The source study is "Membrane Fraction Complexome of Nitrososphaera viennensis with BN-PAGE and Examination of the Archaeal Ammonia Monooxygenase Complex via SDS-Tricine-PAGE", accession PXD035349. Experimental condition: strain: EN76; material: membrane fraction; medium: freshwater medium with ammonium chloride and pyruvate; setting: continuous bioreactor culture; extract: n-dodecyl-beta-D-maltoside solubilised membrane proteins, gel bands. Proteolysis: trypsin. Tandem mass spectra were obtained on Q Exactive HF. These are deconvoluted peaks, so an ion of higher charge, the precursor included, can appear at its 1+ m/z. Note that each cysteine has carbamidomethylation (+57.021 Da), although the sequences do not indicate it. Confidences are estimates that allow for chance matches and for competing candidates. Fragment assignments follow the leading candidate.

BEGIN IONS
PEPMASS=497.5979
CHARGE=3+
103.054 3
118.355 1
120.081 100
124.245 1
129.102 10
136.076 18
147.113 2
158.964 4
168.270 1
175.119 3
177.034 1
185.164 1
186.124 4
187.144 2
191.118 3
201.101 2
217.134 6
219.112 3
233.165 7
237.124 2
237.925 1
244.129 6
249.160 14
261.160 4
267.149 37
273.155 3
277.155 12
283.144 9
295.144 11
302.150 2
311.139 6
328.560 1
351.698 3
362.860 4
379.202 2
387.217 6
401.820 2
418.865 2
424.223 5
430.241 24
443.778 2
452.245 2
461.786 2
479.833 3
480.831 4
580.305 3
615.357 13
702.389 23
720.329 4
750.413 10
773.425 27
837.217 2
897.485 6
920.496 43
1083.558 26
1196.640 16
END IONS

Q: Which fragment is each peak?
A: 175.119 y1, 430.241 y4, 615.357 y6, 702.389 y7, 351.698 y7^2, 773.425 y8, 387.217 y8^2, 920.496 y9, 1083.558 y10, 1196.640 y11, 295.144 b2, 267.149 a2, 186.124 internal GK, 191.118 internal FA-CO, 219.112 internal FA, 233.165 internal FL-CO, 249.160 internal LY-CO, 261.160 internal FL, 273.155 internal SGK, 277.155 internal LY, 283.144 internal YF-CO, 311.139 internal YF, 424.223 internal FLY, 120.081 Imm-F, 136.076 Imm-Y

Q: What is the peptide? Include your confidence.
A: FFLYFASGKPTGR [99%]